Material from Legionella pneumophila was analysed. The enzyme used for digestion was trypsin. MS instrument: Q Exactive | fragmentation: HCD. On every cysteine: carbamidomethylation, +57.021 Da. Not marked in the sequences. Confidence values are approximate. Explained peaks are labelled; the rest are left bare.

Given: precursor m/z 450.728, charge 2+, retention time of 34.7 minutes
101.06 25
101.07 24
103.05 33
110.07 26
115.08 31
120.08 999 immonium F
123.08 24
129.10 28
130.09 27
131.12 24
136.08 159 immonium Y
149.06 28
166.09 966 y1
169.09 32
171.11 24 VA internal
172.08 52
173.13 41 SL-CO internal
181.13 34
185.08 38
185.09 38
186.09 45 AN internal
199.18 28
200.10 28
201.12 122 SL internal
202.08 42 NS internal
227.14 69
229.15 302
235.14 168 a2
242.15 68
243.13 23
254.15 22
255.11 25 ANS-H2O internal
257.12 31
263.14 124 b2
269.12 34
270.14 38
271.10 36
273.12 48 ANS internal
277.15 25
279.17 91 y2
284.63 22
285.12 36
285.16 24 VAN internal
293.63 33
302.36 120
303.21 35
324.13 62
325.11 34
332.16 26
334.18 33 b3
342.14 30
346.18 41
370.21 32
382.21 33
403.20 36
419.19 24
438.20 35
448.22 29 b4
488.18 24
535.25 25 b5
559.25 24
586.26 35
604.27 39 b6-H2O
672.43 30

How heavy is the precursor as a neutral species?
899.441 Da [(m/z − 1.00728) × 2].

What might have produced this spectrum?
#1 YVANSSLF (0.98)

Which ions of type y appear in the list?
y1 and y2.

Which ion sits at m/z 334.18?
m/z 334.18, ion b3, the first 3 residues (YVA), charge 1+.

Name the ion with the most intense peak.
m/z 120.08 is labelled immonium F, which refers to the immonium ion of phenylalanine.

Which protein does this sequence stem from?
Membrane protein insertase YidC (yidC, Q5ZR81), residues 123 to 130.